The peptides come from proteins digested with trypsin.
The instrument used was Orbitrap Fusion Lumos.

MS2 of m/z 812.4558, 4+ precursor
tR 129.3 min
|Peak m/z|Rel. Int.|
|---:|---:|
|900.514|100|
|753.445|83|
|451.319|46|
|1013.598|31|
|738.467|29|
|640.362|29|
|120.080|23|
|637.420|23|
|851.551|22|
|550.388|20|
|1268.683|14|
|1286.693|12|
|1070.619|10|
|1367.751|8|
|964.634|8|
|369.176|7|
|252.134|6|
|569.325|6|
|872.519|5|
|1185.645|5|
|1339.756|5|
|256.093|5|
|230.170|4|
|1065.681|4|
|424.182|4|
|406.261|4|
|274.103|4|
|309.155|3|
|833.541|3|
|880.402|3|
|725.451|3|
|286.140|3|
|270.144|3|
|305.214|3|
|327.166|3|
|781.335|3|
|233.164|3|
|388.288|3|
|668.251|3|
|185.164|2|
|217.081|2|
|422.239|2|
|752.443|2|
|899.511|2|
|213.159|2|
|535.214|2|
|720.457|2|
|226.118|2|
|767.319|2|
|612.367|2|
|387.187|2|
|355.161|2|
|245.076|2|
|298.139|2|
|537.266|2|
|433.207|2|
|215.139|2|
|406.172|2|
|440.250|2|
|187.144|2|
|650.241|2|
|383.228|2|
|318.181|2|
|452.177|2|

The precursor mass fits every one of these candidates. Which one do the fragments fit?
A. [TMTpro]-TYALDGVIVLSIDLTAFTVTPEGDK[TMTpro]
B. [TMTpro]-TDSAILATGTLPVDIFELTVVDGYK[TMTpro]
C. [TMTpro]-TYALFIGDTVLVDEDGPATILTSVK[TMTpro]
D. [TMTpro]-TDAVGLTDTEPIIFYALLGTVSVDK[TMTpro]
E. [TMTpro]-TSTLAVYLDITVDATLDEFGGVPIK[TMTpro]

Option: C; peptide: [TMTpro]-TYALFIGDTVLVDEDGPATILTSVK[TMTpro]. b and y ions matched: 6 for A, 2 for B, 16 for C, 3 for D and 4 for E.

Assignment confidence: 99%
Peak annotations: 451.319 [y1], 550.388 [y2], 637.420 [y3], 738.467 [y4], 851.551 [y5], 964.634 [y6], 1065.681 [y7], 406.261 [b1], 569.325 [b2], 640.362 [b3], 753.445 [b4], 900.514 [b5], 1013.598 [b6], 1070.619 [b7], 1185.645 [b8], 1286.693 [b9], 720.457 [y4-H2O], 833.541 [y5-H2O], 1268.683 [b9-H2O], 1367.751 [b10-H2O], 612.367 [a3], 725.451 [a4], 872.519 [a5], 185.164 [internal VL-CO], 187.144 [internal TI-CO], 213.159 [internal VL], 215.139 [internal TI], 217.081 [internal DT], 226.118 [internal GPA], 245.076 [internal DE], 252.134 [internal PAT-H2O], 256.093 [internal GDT-H2O], 270.144 [internal PAT], 274.103 [internal GDT], 286.140 [internal IGD], 318.181 [internal FIG], 327.166 [internal GPAT], 383.228 [internal PATI], 387.187 [internal IGDT], 433.207 [internal FIGD], 120.080 [F immonium], 305.214 [tag ion]